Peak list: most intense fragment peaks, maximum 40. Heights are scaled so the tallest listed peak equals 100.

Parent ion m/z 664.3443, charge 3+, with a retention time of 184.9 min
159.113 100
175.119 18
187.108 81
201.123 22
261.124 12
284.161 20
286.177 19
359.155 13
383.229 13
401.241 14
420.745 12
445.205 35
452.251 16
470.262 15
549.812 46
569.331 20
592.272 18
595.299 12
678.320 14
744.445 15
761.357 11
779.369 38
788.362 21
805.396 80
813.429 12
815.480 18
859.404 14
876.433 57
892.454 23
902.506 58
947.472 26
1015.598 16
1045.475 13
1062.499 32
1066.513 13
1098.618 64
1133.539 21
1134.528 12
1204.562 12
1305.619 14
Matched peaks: y4 = 445.205, y5 +F = 592.272, y7 +GR = 805.396, y8 +A = 876.433, y9 +A = 947.472, y10 +D = 1062.499, y11 +A = 1133.539, y12 +A = 1204.562, y13 +T = 1305.619, b2 +SV = 187.108, b3 +V = 286.177, y8-NH3 = 859.404, y10-NH3 = 1045.475, b5-H2O = 470.262, b6-H2O = 569.331, a2 = 159.113, VT internal = 201.123, TAAD internal = 359.155, VVTT internal = 401.241
ID: SVVTTVVTAADAAGRFPSQN (near certain, 99%)
Mods: none
Monoisotopic mass: 1990.0120 Da
Backbone bonds with an ion: 11 of 19
Precursor neutral mass: 1990.011 Da
Peptide ends: one end was not made by the enzyme

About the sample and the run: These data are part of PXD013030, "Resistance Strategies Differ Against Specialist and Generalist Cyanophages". Experimental condition: organism: Synechococcus; treatment: cyanophage infection. Proteins were digested with trypsin. Instrument = Q Exactive; fragmentation = HCD.